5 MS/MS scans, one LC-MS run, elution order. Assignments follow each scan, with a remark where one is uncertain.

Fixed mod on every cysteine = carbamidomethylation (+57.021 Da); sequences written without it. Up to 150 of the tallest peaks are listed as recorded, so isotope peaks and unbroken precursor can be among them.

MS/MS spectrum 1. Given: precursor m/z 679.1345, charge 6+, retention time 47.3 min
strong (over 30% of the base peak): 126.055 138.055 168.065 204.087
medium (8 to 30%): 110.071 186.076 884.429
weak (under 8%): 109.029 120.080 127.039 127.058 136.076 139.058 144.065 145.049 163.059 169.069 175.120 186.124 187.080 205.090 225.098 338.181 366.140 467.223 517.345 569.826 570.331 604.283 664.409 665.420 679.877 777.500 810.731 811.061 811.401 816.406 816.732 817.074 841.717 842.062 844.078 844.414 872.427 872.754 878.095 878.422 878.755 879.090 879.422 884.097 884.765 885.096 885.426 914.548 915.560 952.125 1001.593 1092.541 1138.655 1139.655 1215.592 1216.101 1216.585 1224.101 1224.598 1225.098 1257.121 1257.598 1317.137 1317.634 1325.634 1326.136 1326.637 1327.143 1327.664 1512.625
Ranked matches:
1. HSIEHFNN[+1622.5816]NTDHSHLFTLRK, 0.90
Molecular formula: C169H261N39O77
Precursor mass error: -1.8 ppm
Backbone bonds with an ion: 10 of 19
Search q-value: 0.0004
Protein match: Kininogen-1 (Kng1, O08677)
Ions assigned: 138.06 [HexNAc fragment oxonium]; 204.09 [HexNAc oxonium]; 168.07 [HexNAc-2H2O oxonium]; 186.08 [HexNAc-H2O oxonium]; 110.07 [immonium H]; 884.43 [Y1³⁺ 13C]; 144.07 [HexNAc fragment oxonium]; 366.14 [HexHexNAc oxonium]; 139.06 [HexNAc fragment oxonium 13C]; 225.10 [b2]; 884.77 [Y1³⁺ 13C2]; 1326.14 [Y1²⁺ 13C]; 884.10 [Y1³⁺]; 1326.64 [Y1²⁺ 13C2]; 1325.63 [Y1²⁺]; 205.09 [HexNAc oxonium 13C]; 885.10 [Y1³⁺ 13C3]; 1224.60 [Y0²⁺ 13C]; 169.07 [HexNAc-2H2O oxonium 13C]; 664.41 [y5]; 777.50 [y6]; 467.22 [b4]; 1138.66 [y9]; 569.83 [y9²⁺]; 914.55 [y7]; 1327.14 [Y1²⁺ 13C3]; 816.41 [Y0³⁺]; 1225.10 [Y0²⁺ 13C2]; 604.28 [b5]; 1001.59 [y8]; 1224.10 [Y0²⁺]; 338.18 [b3]; 1139.66 [y9 13C]; 517.35 [y4]; 570.33 [y9²⁺ 13C]; 187.08 [HexNAc-H2O oxonium 13C]; 915.56 [y7 13C]

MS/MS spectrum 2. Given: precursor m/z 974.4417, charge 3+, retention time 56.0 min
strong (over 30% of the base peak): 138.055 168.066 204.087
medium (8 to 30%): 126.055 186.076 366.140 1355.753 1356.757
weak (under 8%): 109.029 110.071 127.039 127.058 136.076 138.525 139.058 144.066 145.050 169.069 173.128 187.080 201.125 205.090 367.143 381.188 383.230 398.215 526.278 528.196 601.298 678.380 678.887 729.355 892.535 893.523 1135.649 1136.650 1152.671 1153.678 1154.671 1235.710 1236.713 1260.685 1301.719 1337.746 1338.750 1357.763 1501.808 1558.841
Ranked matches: not identified

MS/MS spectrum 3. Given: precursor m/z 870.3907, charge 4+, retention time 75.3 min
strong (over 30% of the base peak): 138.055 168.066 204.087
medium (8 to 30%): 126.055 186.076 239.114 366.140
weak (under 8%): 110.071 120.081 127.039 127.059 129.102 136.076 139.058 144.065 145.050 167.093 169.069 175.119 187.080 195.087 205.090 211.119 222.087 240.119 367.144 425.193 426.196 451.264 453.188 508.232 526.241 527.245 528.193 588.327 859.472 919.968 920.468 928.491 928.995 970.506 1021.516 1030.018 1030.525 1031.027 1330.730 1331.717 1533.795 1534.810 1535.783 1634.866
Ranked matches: no confident match

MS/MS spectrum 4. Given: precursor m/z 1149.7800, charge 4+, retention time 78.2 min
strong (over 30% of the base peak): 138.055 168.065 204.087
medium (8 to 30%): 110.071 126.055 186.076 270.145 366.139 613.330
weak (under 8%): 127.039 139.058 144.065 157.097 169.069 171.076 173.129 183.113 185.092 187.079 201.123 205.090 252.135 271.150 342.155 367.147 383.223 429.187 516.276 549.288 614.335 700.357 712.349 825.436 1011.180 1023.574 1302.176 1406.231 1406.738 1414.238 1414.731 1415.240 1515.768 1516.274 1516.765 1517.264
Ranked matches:
1. FGHSPLINLTGGLSHASDVVLYHQHK, glycosylated (about 1769 Da of glycan, composition uncertain), 0.90
Ions assigned: 138.06 [HexNAc fragment oxonium]; 204.09 [HexNAc oxonium]; 168.07 [HexNAc-2H2O oxonium]; 186.08 [HexNAc-H2O oxonium]; 366.14 [HexHexNAc oxonium]; 110.07 [immonium H]; 139.06 [HexNAc fragment oxonium 13C]; 144.07 [HexNAc fragment oxonium]; 1516.27 [Y1²⁺ 13C]; 429.19 [b4]; 1516.77 [Y1²⁺ 13C2]; 183.11 [int LS-H2O]; 173.13 [int LS-CO]; 1414.73 [Y0²⁺ 13C]; 201.12 [int LS]; 549.29 [y4]; 712.35 [y5]; 169.07 [HexNAc-2H2O oxonium 13C]; 1515.77 [Y1²⁺]; 1415.24 [Y0²⁺ 13C2]; 342.16 [b3]; 185.09 [int SP]; 205.09 [HexNAc oxonium 13C]; 1517.26 [Y1²⁺ 13C3]; 825.44 [y6]; 1414.24 [Y0²⁺]; 157.10 [int SP-CO]; 1023.57 [y8]; 187.08 [HexNAc-H2O oxonium 13C]

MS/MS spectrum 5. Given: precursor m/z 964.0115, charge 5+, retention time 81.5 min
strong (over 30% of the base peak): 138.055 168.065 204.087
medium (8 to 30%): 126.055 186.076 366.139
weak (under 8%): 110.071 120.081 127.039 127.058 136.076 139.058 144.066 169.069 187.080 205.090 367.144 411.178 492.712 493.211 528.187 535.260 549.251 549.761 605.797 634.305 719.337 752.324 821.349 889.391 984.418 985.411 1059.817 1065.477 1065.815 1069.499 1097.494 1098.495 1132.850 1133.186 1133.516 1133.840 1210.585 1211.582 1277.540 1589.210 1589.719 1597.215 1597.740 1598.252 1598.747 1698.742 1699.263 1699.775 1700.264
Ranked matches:
1. RHGFYCYLIGSTLSTFTDAN[+1622.5816]HTCTNEK, 0.90
Molecular formula: C200H307N43O90S2
Precursor mass error: +0.0 ppm
Backbone bonds with an ion: 6 of 26
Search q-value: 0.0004
Protein match: Macrophage mannose receptor 1 (Mrc1, Q61830)
Ions assigned: 138.06 [HexNAc fragment oxonium]; 204.09 [HexNAc oxonium]; 168.07 [HexNAc-2H2O oxonium]; 186.08 [HexNAc-H2O oxonium]; 366.14 [HexHexNAc oxonium]; 139.06 [HexNAc fragment oxonium 13C]; 144.07 [HexNAc fragment oxonium]; 205.09 [HexNAc oxonium 13C]; 1097.49 [b8]; 169.07 [HexNAc-2H2O oxonium 13C]; 136.08 [immonium Y]; 1133.52 [Y1³⁺ 13C2]; 367.14 [HexHexNAc oxonium 13C]; 1098.50 [b8 13C]; 110.07 [immonium H]; 1133.19 [Y1³⁺ 13C]; 1132.85 [Y1³⁺]; 605.80 [b9²⁺]; 1210.59 [b9]; 492.71 [b7²⁺]; 984.42 [b7]; 549.25 [b8²⁺]; 411.18 [b6²⁺]; 1698.74 [Y1²⁺]; 821.35 [b6]; 1211.58 [b9 13C]; 719.34 [b12-H2O²⁺]; 493.21 [b7²⁺ 13C]; 187.08 [HexNAc-H2O oxonium 13C]; 528.19 [Hex2HexNAc oxonium]; 1069.50 [a8]; 1597.22 [Y0²⁺]; 752.32 [y6]; 120.08 [immonium F]; 889.39 [y7]

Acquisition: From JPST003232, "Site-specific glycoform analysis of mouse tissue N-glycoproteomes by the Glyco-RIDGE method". The sample was taken from Mus musculus. The study maps site-specific N-glycoforms across six mouse tissues (kidney, liver, pancreas, spleen, stomach, testis) to compare glycan heterogeneity between tissues. It uses an MS1-based glycopeptide detection method (Glyco-RIDGE). Glycopeptides were desialylated and some were fractionated on reversed-phase (ODS) before LC-MS. Tissue proteins digested, glycopeptides enriched and desialylated (sialidase), optionally fractionated on ODS; analysed on monolithic column nanoLC with LTQ Orbitrap Velos, data-dependent HCD. Sample conditions: material: stomach. The proteins underwent trypsin digestion. Spectrometer: LTQ Orbitrap Velos.